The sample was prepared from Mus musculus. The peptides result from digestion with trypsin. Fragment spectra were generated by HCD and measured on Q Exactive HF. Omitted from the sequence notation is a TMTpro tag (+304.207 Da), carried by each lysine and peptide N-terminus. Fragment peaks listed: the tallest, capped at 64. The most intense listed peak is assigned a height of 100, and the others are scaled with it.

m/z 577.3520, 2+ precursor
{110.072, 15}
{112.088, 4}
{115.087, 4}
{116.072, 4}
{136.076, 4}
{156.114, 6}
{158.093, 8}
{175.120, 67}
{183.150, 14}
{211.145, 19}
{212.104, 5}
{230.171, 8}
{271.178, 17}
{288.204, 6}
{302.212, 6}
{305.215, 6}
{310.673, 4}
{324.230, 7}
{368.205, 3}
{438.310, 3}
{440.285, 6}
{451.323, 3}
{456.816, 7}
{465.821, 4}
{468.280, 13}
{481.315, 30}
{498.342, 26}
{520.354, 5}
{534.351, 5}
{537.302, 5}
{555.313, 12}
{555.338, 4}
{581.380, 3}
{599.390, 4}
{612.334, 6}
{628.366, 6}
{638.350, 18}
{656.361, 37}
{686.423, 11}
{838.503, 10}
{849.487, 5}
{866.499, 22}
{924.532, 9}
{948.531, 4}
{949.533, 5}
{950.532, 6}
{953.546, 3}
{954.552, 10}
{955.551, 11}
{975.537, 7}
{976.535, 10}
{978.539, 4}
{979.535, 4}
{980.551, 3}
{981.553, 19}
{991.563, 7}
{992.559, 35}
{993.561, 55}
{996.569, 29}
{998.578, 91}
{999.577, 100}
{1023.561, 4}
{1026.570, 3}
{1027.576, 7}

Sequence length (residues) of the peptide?
The peptide has 7 residues.

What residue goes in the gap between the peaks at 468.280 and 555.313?
The gap amounts to 87.033; the matching residue is serine (S) at residue mass 87.032.

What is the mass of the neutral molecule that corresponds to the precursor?
Using (m/z − 1.00728) × 2, the mass is 1152.689 Da.

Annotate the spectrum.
{"y1": 175.120, "y2": 288.204, "y4": 498.342, "y5": 599.390, "y6": 686.423, "b1": 468.280, "b2": 555.313, "b3": 656.361, "b5": 866.499, "y1-NH3": 158.093, "y2-NH3": 271.178, "y4-NH3": 481.315, "y5-H2O": 581.380, "b2-H2O": 537.302, "b3-H2O": 638.350, "a1": 440.285, "a3": 628.366, "a5": 838.503, "internal-PLI": 324.230, "Imm-R-NH3": 112.088, "Imm-Y": 136.076, "intact tag": 305.215}

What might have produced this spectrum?
YSTPLIR 98%